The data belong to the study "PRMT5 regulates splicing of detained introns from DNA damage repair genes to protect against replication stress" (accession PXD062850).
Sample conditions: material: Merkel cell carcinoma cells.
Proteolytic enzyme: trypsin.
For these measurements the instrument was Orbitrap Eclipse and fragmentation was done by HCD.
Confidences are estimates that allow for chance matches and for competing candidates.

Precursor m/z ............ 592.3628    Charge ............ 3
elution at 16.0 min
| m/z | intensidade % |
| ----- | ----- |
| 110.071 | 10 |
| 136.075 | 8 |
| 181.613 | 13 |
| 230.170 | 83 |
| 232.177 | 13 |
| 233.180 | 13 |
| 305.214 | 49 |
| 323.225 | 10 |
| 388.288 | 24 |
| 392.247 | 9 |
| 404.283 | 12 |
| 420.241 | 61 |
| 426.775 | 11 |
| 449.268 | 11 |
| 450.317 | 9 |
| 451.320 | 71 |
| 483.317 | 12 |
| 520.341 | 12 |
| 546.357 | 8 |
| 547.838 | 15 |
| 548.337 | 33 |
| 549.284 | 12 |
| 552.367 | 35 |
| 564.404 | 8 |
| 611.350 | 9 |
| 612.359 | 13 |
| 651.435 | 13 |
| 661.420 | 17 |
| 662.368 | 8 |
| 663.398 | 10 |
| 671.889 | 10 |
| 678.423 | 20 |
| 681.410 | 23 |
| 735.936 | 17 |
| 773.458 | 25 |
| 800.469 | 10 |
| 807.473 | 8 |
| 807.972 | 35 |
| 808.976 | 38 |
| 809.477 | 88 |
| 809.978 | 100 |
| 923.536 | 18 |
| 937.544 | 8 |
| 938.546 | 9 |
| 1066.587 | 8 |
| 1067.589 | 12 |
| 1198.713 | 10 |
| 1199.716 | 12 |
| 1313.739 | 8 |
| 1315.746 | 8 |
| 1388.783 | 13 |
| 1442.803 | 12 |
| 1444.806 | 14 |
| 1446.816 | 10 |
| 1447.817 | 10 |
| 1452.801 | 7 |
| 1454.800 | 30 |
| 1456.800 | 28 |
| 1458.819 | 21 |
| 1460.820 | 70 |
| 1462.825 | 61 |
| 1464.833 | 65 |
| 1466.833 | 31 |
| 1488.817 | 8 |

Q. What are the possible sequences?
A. (+304.21)-DK(+304.21)LEETK(+304.21)
Confidence in the match: confident
Runners-up: none

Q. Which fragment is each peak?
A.
305.21  intact tag
392.25  a1
420.24  b1
426.78  b2 2+
451.32  y1
483.32  b3 2+
547.84  b4 2+
552.37  y2
612.36  b5 2+
663.40  y3-H2O
678.42  y6 2+
681.41  y3
923.54  y5

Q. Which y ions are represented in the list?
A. y1, y2, y3, y5 and y6.

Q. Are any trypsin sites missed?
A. 1 (after K2).

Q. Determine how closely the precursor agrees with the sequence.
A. The calculated value is m/z 592.3625, and the resulting error is +0.4 ppm.

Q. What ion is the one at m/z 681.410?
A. m/z 681.410 is identified as y3, representing the last 3 residues (ETK), charge 1+.